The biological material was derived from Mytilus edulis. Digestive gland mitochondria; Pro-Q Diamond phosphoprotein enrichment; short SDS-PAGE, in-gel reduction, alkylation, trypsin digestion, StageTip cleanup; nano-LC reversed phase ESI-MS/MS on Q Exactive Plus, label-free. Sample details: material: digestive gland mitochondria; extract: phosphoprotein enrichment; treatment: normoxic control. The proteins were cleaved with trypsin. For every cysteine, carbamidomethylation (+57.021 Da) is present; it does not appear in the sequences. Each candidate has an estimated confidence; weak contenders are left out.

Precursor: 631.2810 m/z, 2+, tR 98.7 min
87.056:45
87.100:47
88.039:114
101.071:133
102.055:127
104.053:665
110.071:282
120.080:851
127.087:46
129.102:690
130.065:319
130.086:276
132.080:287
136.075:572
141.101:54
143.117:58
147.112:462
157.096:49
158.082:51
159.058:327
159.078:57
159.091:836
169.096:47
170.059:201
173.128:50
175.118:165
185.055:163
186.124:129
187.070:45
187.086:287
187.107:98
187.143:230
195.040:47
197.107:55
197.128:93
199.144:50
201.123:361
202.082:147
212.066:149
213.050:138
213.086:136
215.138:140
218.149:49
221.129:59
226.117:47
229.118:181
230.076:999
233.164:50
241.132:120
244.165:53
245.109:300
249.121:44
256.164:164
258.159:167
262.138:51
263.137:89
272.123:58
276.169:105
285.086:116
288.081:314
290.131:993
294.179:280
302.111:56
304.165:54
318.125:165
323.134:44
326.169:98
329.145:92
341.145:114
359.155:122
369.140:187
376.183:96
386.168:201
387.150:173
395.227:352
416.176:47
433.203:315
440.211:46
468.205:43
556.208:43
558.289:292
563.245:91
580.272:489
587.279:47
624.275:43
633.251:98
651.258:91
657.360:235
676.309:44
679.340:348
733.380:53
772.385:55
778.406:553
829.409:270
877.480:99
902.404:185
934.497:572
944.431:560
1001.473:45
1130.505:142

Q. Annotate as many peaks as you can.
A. y(1) 147.112, y(2) 294.179, y(3) 395.227, y(4) 558.289, y(5) 657.360, y(6) 772.385, y(7) 829.409, y(8) 944.431, y(9) 1130.505, b(2) 318.125, y(1)-H2O 129.102, y(1)-NH3 130.086, y(2)-H2O 276.169, a(2) 290.131, int GDV 272.123, int DGD 288.081, int DGDV 387.150, immonium D 88.039, immonium M 104.053, immonium F 120.080, immonium Y 136.075, immonium W 159.091

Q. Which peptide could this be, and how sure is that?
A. MWDGDVYTFK - 0.99
Likely interfering peptide: DNVGVVVFGNDK (2+, m/z 631.82): b(2) 230.076, y(2) 262.138, b(3) 329.145, y(3) 376.183, b(4) 386.168, y(4) 433.203, y(5) 580.272, y(6) 679.340, y(7) 778.406, y(8) 877.480, y(9) 934.497